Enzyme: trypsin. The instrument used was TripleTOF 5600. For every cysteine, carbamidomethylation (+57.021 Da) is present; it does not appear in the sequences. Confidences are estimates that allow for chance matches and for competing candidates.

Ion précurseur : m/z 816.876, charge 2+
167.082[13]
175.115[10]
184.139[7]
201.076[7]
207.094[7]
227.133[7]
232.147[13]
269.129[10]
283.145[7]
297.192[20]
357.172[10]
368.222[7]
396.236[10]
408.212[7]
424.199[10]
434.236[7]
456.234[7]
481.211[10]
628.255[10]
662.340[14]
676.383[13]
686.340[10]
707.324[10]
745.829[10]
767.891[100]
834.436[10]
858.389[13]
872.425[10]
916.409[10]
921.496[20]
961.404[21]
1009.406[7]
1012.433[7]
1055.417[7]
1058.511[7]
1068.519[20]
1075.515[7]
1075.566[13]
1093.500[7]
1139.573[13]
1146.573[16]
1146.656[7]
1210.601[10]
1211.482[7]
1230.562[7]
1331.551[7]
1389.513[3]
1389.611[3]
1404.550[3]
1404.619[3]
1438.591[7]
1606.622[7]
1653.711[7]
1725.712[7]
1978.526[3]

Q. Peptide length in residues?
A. A total of 15 residues.

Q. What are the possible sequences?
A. {"AAS[+79.9663]IAAM[+15.9949]SASFERPK": 0.99}

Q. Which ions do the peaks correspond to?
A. 662.34 is y12(2+) | 676.38 is y5 | 745.83 is y13(2+) | 767.89 is p-H3PO4(2+) | 834.44 is y7 | 921.50 is y8 | 1068.52 is y9 | 1075.57 is y10-CH4SO | 1139.57 is y10 | 1210.60 is y11 | 1389.61 is b13